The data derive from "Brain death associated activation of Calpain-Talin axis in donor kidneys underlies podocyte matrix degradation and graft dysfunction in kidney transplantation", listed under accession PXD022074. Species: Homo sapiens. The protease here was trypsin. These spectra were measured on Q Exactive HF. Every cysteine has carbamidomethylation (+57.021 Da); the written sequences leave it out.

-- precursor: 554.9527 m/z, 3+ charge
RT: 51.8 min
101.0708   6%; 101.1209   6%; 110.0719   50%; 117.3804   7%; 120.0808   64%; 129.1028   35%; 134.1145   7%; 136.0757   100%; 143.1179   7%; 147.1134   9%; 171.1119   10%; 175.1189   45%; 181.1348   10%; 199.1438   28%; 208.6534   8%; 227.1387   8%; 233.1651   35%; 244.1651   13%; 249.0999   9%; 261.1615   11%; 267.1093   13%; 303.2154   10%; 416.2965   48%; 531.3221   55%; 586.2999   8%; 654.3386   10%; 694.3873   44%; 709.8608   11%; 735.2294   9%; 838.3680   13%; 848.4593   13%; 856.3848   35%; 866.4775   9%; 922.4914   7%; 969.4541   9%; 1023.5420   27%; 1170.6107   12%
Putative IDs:
#1 [+42.0106]-ALEHFTDLYDIKR - fairly high
Elemental formula: C76H115N19O23; Explained intensity: 75%; Bonds covered: 11 of 12; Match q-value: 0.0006; From protein: Clathrin heavy chain 1 (CLTC, Q00610); Residues: 626-638; Neutral mass: 1661.836 Da
Peak labels:
136.0757 → imm Y
120.0808 → imm F
531.3221 → y4
110.0719 → imm H
416.2965 → y3
175.1189 → y1
694.3873 → y5
856.3848 → b7
199.1438 → a2
1023.5420 → y8
838.3680 → b7-H2O
267.1093 → int EH
1170.6107 → y9
709.8608 → y11-H2O++
303.2154 → y2
654.3386 → y10++
969.4541 → b8
208.6534 → y3++
227.1387 → b2
922.4914 → y7